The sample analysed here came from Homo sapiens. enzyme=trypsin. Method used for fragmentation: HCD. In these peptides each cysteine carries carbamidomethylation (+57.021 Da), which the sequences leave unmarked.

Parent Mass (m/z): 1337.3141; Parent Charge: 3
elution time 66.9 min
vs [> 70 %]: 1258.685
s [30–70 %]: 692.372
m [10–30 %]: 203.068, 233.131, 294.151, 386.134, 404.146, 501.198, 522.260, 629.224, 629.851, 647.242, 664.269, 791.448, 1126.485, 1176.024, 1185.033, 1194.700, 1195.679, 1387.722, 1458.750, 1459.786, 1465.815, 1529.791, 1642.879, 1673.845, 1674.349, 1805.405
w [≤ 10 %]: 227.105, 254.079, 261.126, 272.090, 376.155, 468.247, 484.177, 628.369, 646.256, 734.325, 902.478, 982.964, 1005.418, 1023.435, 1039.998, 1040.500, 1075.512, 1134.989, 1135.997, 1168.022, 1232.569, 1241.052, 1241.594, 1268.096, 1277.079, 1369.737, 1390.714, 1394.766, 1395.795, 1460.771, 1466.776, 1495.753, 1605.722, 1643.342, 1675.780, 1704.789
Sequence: DSSNPYPNFNFNISHQGDYAVLAAEPELQVGIDIM(+15.99)K, 90%
PTMs: oxidation on M35
Molecular formula: C178H265N45O59S
Theoretical neutral mass: 4008.8840 Da
Explained intensity: 69%
Backbone bonds with an ion: 14 of 35
Precursor neutral mass: 4008.920 Da
Residues the ladder does not order: D1-S2, S3-N4, P7-A20, P26-Q29, G31-I32, D33-I34, M35-K36
Labelled peaks: 1258.685 y11, 692.372 y6, 1674.349 y30²⁺+i, 1458.750 y13, 1387.722 y12, 791.448 y7, 1642.879 y15, 386.134 b4-H2O, 1529.791 y14, 664.269 b6, 522.260 y4, 629.851 y11²⁺, 404.146 b4, 647.242 b6-NH3, 501.198 b5, 203.068 b2, 233.131 internal-PY-CO, 294.151 y2, 1126.485 b20-NH3²⁺, 1176.024 b21-NH3²⁺, 1673.845 y30²⁺, 628.369 y6-CH4SO, 646.256 b6-H2O, 376.155 internal-DIM(+15.99), 272.090 b3-H2O, 261.126 internal-PY, 468.247 internal-PELQ, 484.177 b5-NH3, 1268.096 b23-NH3²⁺, 1232.569 b22-NH3²⁺, 1369.737 y12-H2O, 1394.766 y13-CH4SO, 902.478 y8-NH3, 1241.052 b22²⁺, 227.105 internal-EP, 1134.989 b20²⁺, 1005.418 b9-NH3